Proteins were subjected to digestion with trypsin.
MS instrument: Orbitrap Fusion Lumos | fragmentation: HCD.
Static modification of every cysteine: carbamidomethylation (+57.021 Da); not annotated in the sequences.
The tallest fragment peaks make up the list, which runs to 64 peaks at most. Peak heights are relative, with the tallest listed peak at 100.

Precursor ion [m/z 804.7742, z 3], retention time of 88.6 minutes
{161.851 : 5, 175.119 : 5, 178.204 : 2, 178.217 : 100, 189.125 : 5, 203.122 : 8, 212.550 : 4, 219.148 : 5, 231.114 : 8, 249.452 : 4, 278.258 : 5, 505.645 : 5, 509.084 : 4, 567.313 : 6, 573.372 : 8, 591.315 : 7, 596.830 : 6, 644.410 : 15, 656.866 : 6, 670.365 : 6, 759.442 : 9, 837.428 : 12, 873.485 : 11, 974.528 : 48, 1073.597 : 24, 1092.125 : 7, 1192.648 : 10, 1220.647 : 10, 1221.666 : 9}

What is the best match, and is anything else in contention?
* MVINHLEK[+114.0429]LFVTNDAATILR (confident, 99%)

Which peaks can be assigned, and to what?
{"175.119": "y1", "203.122": "a2", "231.114": "b2", "573.372": "y5", "596.830": "b9^2+", "644.410": "y6", "670.365": "b10^2+", "759.442": "y7", "837.428": "b7", "873.485": "y8", "974.528": "y9", "1073.597": "y10", "1192.648": "b9"}

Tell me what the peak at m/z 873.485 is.
m/z 873.485 is identified as y8, representing the last 8 residues (NDAATILR), charge 1+.